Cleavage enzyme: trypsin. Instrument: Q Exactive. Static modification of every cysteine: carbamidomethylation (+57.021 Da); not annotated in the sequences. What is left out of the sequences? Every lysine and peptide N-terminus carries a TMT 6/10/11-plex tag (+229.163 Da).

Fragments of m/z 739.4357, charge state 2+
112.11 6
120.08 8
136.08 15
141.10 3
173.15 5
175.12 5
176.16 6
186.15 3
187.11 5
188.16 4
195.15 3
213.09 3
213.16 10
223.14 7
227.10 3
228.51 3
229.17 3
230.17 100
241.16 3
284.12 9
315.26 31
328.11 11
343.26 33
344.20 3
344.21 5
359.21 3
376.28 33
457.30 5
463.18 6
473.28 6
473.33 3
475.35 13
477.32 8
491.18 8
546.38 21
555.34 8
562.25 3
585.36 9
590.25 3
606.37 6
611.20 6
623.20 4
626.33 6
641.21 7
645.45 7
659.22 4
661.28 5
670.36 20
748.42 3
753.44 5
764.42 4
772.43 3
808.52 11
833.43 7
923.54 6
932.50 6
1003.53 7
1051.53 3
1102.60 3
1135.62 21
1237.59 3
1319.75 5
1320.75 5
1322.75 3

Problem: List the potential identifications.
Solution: LPDDYVAVK (99%)

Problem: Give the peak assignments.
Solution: tag ion at 230.17; b_1 at 343.26; y_1 at 376.28; a_1 at 315.26; y_8 at 1135.62; y_3 at 546.38; b_4 at 670.36; imm. Y at 136.08; y_2 at 475.35; PDD internal at 328.11; y_5 at 808.52; PDDY internal at 491.18; b_3 at 555.34; b_7 at 1003.53; b_5 at 833.43; y_4 at 645.45; y_6 at 923.54; b_6 at 932.50; PDDYVA internal at 661.28; b_8 at 1102.60; PDDYV internal at 590.25; PD internal at 213.09

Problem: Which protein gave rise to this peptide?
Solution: Multifunctional protein URA2 (URA2, P07259), residues 1302 to 1310.

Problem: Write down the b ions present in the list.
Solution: b1, b3, b4, b5, b6, b7 and b8.